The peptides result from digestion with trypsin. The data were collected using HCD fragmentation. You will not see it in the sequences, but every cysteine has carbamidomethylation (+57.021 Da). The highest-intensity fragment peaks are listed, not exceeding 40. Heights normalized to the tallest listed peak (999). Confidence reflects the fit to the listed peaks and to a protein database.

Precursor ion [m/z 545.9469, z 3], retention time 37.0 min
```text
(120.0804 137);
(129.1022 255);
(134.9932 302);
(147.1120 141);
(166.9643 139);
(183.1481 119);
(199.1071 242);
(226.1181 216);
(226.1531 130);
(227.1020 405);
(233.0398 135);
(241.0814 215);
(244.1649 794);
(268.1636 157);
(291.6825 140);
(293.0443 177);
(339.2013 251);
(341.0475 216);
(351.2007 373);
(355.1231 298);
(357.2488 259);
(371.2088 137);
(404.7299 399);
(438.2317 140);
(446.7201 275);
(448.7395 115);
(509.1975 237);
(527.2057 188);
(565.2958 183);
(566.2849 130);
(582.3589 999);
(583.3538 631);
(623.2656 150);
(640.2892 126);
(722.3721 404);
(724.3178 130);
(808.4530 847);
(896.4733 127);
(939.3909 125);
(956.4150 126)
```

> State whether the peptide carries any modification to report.
Nope.

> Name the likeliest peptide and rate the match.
{"EENPGLTSPEPQLPK": "99%"}

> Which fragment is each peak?
y1-H2O+ 129.1022 | y1+ 147.1120 | int PE-CO 199.1071 | int PQ 226.1181 | y2-H2O+ 226.1531 | int PE 227.1020 | b2-H2O+ 241.0814 | y2+ 244.1649 | int PGL 268.1636 | y5++ 291.6825 | int PQL 339.2013 | b3-H2O+ 355.1231 | y3+ 357.2488 | y7++ 404.7299 | b5-H2O+ 509.1975 | b5+ 527.2057 | int PEPQL 565.2958 | y5+ 582.3589 | b6-NH3+ 623.2656 | b6+ 640.2892 | b7-NH3+ 724.3178 | y7+ 808.4530